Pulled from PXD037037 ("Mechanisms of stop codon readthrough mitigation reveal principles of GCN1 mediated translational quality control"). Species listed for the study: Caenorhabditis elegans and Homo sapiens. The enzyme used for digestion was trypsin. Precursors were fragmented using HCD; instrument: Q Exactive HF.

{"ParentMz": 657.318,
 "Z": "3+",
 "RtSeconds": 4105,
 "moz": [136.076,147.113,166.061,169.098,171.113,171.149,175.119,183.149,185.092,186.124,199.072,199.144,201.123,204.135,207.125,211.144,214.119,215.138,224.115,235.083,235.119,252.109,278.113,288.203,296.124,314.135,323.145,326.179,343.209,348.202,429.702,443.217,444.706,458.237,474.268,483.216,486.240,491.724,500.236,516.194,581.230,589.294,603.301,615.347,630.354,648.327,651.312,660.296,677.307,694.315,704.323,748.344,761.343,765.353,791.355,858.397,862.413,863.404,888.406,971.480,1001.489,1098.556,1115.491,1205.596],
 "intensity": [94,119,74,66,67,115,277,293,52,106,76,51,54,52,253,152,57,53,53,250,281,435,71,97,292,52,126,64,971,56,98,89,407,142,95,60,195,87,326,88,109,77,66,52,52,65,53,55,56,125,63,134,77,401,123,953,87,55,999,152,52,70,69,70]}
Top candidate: NHAEELAPHLPTSDDPAR
Reliability: 99%
Mods: none
Theoretical neutral mass: 1968.9290 Da
Bonds covered: 13 of 17
Protein's organism: Caenorhabditis elegans
Residues the ladder does not order: N1-H2, S13-D14, P16-A17
Marked peaks:
m/z 169.098: int AP
m/z 175.119: y1
m/z 183.149: int LP-CO
m/z 207.125: int PH-CO
m/z 211.144: int LP
m/z 224.115: a2
m/z 235.083: b2-NH3
m/z 235.119: int PH
m/z 252.109: b2
m/z 323.145: b3
m/z 326.179: y3-NH3
m/z 343.209: y3
m/z 348.202: int PHL
m/z 429.702: y8²⁺
m/z 443.217: int AEEL
m/z 458.237: y4
m/z 486.240: y9²⁺
m/z 491.724: b9-NH3²⁺
m/z 500.236: b9²⁺
m/z 516.194: int PTSDD
m/z 581.230: b5
m/z 603.301: y11²⁺
m/z 651.312: prec-H2O³⁺
m/z 660.296: y6
m/z 694.315: b6
m/z 748.344: b14-NH3²⁺
m/z 761.343: y7
m/z 765.353: b7
m/z 858.397: y8
m/z 862.413: b8
m/z 971.480: y9
m/z 1205.596: y11
Probable co-eluting peptide: ESPLPSDDGELR, 2+, precursor 657.81. Ions: y2 288.203, b3 314.135, y4 474.268, y5 589.294, y6 704.323, y7 791.355, y8 888.406, y9 1001.489